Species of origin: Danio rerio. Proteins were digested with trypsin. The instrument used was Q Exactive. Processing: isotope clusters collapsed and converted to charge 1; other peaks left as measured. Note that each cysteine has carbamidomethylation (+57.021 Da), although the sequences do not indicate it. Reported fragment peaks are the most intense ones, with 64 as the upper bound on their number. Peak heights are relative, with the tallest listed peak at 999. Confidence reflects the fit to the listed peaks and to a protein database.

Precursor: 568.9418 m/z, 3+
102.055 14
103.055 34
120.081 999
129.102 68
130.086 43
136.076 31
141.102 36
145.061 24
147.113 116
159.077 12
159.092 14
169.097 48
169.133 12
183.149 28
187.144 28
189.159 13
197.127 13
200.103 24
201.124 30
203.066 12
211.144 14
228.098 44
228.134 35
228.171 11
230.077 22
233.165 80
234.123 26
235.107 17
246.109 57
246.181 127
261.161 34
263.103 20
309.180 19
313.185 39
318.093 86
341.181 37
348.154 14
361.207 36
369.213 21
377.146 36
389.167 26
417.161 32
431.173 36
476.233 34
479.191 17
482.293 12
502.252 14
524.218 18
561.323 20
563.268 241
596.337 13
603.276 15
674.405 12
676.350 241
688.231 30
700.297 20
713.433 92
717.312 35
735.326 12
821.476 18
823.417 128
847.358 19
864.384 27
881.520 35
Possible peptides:
1. SGTIFDNFFISDDVK (99%)
Modified residues: none; Calculated monoisotopic mass: 1703.8043 Da; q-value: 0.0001; From protein: Calreticulin (calr3b, A0A0R4IL29); Location: 324-338; Organism: Danio rerio
Peak assignments: 120.081 immonium F, 563.268 y5, 676.350 y6, 823.417 y7, 246.181 y2, 147.113 y1, 318.093 internal SDD, 233.165 internal IF-CO, 129.102 y1-H2O, 246.109 b3, 228.098 b3-H2O, 130.086 y1-NH3, 341.181 b4-H2O, 377.146 internal FDN, 431.173 internal ISDD, 361.207 y3, 717.312 b7-H2O, 261.161 internal IF, 476.233 y4, 417.161 internal SDDV, 201.124 internal IS, 864.384 b8-H2O, 145.061 b2, 230.077 internal DN, 263.103 internal FD, 235.107 internal FD-CO, 603.276 b6-H2O, 159.077 internal GT, 203.066 internal SD, 735.326 b7, 228.171 y2-H2O